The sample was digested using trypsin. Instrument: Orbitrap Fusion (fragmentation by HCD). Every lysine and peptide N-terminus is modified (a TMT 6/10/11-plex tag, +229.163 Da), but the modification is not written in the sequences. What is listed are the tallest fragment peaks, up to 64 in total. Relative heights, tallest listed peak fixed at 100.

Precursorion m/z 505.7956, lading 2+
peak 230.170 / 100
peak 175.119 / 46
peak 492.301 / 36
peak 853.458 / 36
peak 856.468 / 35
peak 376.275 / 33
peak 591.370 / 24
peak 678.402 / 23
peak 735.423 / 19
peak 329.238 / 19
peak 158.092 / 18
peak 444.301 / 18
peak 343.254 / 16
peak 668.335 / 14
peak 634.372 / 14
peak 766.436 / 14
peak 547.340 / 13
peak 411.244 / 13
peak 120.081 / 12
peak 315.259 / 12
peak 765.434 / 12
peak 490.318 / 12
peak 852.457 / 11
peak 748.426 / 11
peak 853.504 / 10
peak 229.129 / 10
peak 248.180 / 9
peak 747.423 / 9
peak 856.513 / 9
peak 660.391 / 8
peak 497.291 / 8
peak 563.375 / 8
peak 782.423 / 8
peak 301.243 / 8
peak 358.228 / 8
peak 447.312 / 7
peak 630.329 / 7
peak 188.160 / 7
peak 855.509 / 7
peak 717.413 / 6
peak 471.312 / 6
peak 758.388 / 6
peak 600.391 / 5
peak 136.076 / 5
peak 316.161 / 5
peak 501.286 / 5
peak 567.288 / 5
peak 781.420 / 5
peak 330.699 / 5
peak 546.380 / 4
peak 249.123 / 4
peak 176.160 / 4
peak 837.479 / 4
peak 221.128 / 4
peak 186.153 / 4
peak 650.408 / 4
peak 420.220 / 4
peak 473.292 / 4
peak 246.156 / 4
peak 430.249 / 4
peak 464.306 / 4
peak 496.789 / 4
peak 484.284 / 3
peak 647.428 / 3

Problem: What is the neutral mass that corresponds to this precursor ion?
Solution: The calculation (m/z − 1.00728) × 2 returns 1009.577 Da.

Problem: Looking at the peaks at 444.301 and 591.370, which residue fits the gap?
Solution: The observed gap, 147.069, agrees with the residue mass of phenylalanine (F), 147.068.

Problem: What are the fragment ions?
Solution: 120.081: immonium F, 158.092: y1-NH3, 175.119: y1, 229.129: y2-NH3, 230.170: cleaved tag, 246.156: y2, 315.259: a1, 316.161: y3-NH3, 343.254: b1, 420.220: y4, 444.301: b2, 496.789: prec-H2O^2, 563.375: a3, 567.288: y5, 591.370: b3, 650.408: a4, 660.391: b4-H2O, 668.335: y6, 678.402: b4, 747.423: b5-H2O, 765.434: b5

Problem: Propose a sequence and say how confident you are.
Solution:
  LTFSSAR [99%]